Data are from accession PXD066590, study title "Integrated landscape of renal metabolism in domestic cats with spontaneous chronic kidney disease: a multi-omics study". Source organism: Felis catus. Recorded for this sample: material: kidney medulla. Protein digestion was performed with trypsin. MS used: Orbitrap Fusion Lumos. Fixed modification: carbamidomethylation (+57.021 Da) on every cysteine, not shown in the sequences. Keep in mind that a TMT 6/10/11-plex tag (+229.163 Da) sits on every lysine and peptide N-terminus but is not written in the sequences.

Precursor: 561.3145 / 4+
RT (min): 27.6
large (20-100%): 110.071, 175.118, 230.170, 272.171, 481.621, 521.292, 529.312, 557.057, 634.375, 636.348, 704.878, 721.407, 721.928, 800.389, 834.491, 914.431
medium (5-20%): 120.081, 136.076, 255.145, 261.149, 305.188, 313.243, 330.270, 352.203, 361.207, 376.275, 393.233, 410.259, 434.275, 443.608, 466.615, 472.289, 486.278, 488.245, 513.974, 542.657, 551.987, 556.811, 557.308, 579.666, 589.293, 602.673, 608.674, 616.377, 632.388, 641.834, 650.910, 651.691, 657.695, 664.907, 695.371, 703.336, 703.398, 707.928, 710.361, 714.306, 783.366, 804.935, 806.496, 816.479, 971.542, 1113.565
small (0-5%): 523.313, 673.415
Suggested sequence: YQLSIHKNPNTSEPR (prob. 0.99)
PTMs: only the fixed ones
Calculated mass: 2241.2272 Da
Share of listed intensity explained: 79%
Bond coverage: 13 of 14
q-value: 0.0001
Protein's organism: Felis catus
Peak annotations:
110.071 → imm H
136.076 → imm Y
175.118 → y1
230.170 → whole tag
255.145 → y2-NH3
272.171 → y2
393.233 → b1
443.608 → b7+++
481.621 → b8+++
486.278 → b6++
488.245 → y4
513.974 → b9+++
521.292 → b2
551.987 → b10+++
556.811 → precursor-H2O++++
557.057 → precursor-NH3++++
557.308 → precursor-NH3++++ isotope
589.293 → y5
634.375 → b3
636.348 → y9++
657.695 → b13+++
664.907 → b7++
703.336 → y6
703.398 → b4-H2O
704.878 → y10++
721.407 → b4
721.928 → b8++
783.366 → y7-NH3
800.389 → y7
804.935 → y12++
806.496 → a5
816.479 → b5-H2O
834.491 → b5
914.431 → y8
971.542 → b6